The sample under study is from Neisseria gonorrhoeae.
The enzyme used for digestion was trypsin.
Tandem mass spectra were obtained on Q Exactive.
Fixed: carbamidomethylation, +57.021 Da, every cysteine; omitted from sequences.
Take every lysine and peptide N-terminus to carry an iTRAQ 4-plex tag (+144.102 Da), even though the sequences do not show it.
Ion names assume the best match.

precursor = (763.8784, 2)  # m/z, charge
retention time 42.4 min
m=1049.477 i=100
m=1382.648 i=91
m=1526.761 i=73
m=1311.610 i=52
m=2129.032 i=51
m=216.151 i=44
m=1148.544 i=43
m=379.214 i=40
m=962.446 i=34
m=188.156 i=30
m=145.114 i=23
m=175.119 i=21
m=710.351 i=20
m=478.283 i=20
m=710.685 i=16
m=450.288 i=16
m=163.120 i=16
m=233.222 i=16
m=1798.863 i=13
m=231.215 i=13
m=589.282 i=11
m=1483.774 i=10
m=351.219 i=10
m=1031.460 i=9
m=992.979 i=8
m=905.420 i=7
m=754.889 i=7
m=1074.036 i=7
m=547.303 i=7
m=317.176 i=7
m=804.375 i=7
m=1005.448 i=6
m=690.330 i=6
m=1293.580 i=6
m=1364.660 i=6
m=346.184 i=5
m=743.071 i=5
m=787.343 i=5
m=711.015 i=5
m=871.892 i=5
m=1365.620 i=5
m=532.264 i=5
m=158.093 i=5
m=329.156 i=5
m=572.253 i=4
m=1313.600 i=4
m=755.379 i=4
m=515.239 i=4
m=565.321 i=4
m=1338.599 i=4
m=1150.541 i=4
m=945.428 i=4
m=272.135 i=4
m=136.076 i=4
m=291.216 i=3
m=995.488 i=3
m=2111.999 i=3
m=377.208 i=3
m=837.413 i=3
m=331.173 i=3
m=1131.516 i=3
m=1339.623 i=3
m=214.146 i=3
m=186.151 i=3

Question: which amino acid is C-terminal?
Arginine, i.e. R.

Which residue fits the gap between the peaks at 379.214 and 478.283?
Difference 99.069, in line with valine (V) (residue mass 99.068).

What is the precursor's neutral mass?
Computed: 1525.742 Da. Method: (m/z − 1.00728) × 2.

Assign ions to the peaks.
{"175.119": "y1 +R", "346.184": "y3 +GN", "532.264": "y4 +W", "589.282": "y5 +G", "690.330": "y6 +T", "804.375": "y7 +N", "905.420": "y8 +T", "962.446": "y9 +G", "1049.477": "y10 +S", "1148.544": "y11 +V", "1311.610": "y12 +Y", "216.151": "b1 +A", "379.214": "b2 +Y", "478.283": "b3 +V", "565.321": "b4 +S", "837.413": "b7 +GTN", "995.488": "b9 +TG", "158.093": "y1-NH3", "272.135": "y2-NH3", "329.156": "y3-NH3", "515.239": "y4-NH3", "572.253": "y5-NH3", "787.343": "y7-NH3", "945.428": "y9-NH3", "1031.460": "y10-H2O", "1131.516": "y11-NH3", "1293.580": "y12-H2O", "547.303": "b4-H2O", "351.219": "a2", "450.288": "a3", "136.076": "immonium Y"}

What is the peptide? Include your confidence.
AYVSGTNTGWGNR - 99%

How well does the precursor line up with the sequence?
Theory gives m/z 763.8770; the error is then +1.8 ppm.

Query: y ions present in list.
y1, y3, y4, y5, y6, y7, y8, y9, y10, y11 and y12.